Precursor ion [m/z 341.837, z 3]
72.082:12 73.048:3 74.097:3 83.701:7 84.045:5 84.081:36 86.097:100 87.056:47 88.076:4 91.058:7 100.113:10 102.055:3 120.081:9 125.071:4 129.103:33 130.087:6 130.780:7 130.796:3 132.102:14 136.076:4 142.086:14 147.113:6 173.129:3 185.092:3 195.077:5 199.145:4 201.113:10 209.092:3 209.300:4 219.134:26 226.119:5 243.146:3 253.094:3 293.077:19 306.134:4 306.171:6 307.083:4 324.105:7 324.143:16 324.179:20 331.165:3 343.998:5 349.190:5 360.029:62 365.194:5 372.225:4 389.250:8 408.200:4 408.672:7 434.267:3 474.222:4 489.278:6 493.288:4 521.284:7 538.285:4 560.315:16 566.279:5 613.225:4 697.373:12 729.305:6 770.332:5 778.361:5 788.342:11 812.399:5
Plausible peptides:
- NPDHARNSL (confidence 99%)
Modified residues: none; Theoretical neutral mass: 1022.4894 Da; Backbone bonds with an ion: 6 of 8; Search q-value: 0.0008; Source protein: Ribonuclease 3 (DROSHA, Q9NRR4); Protein's organism: Homo sapiens; Order taken from the database: N1-P2, R6-N7
Identified fragments:
72.082 12 unassigned
73.048 3 unassigned
74.097 3 unassigned
83.701 7 unassigned
84.045 5 unassigned
84.081 36 unassigned
86.097 100 immonium L/I
87.056 47 a1
88.076 4 unassigned
91.058 7 unassigned
100.113 10 unassigned
102.055 3 unassigned
120.081 9 unassigned
125.071 4 unassigned
129.103 33 unassigned
130.087 6 unassigned
130.780 7 unassigned
130.796 3 unassigned
132.102 14 y1
136.076 4 unassigned
142.086 14 unassigned
147.113 6 unassigned
173.129 3 unassigned
185.092 3 unassigned
195.077 5 b2-NH3
199.145 4 unassigned
201.113 10 unassigned
209.092 3 unassigned
209.300 4 unassigned
219.134 26 y2
226.119 5 unassigned
243.146 3 unassigned
253.094 3 unassigned
293.077 19 unassigned
306.134 4 unassigned
306.171 6 unassigned
307.083 4 unassigned
324.105 7 unassigned
324.143 16 unassigned
324.179 20 unassigned
331.165 3 unassigned
343.998 5 unassigned
349.190 5 y6^2+
360.029 62 unassigned
365.194 5 unassigned
372.225 4 unassigned
389.250 8 unassigned
408.200 4 unassigned
408.672 7 unassigned
434.267 3 unassigned
474.222 4 unassigned
489.278 6 y4
493.288 4 unassigned
521.284 7 unassigned
538.285 4 unassigned
560.315 16 y5
566.279 5 unassigned
613.225 4 unassigned
697.373 12 y6
729.305 6 unassigned
770.332 5 unassigned
778.361 5 unassigned
788.342 11 b7-NH3
812.399 5 y7

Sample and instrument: Organism of origin: Homo sapiens. Sample conditions: material: leukemic blasts; clinical group: acute myeloid leukemia; extract: MHC class I peptides. These peptides were analyzed without prior protease digestion. MS/MS acquired on Q Exactive HF.